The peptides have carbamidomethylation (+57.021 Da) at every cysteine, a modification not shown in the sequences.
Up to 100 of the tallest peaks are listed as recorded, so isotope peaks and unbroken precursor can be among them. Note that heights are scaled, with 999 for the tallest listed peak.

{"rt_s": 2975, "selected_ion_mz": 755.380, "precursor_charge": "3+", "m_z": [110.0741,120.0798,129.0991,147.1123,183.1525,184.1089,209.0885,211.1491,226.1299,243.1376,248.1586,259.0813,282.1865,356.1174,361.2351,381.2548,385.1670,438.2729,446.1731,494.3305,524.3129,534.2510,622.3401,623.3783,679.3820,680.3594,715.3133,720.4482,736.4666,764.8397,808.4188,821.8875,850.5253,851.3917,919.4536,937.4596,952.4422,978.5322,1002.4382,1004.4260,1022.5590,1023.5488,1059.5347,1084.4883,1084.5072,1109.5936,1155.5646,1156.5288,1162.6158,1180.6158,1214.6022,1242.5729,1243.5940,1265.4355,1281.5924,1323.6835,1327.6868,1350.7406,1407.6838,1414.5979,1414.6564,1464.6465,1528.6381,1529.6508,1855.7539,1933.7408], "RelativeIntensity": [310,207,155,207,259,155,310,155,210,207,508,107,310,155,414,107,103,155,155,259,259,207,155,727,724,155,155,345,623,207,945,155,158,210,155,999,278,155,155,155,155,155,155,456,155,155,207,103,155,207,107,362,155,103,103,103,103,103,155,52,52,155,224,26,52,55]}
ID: NKPIAVIGGGDSAM(+15.99)EEGNFLTK (confidence 99%)
Modified residues: oxidation on M14; Theoretical neutral mass: 2263.1154 Da; Explained intensity: 54%; Measured neutral mass: 2263.118 Da; Residues whose order the peaks leave open: N1-A5, G10-D11, N18-F19
Explained peaks: 120.08: immonium F, 147.11: y1, 248.16: y2, 494.33: internal-PIAVI, 524.31: b5, 623.38: b6, 679.38: y6, 736.47: b7, 764.84: y15 2+, 808.42: y7, 821.89: b17 2+, 850.53: b9, 919.45: y8-H2O, 937.46: y8, 952.44: b19 2+, 1022.56: b11, 1084.51: y9, 1109.59: b12, 1162.62: b13-H2O, 1180.62: b13, 1242.57: y11, 1327.69: b14, 1414.60: y13, 1464.65: y15-CH4SO, 1528.64: y15, 1529.65: y15 iso1

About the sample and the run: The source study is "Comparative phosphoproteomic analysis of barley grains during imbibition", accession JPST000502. Conditions of this sample: organism: Hordeum vulgare; strain: Golden Promise; material: embryo; extract: phosphopeptide enrichment (HAMMOC, titania). Proteins were cut into peptides with trypsin. Spectrometer: TripleTOF 5600.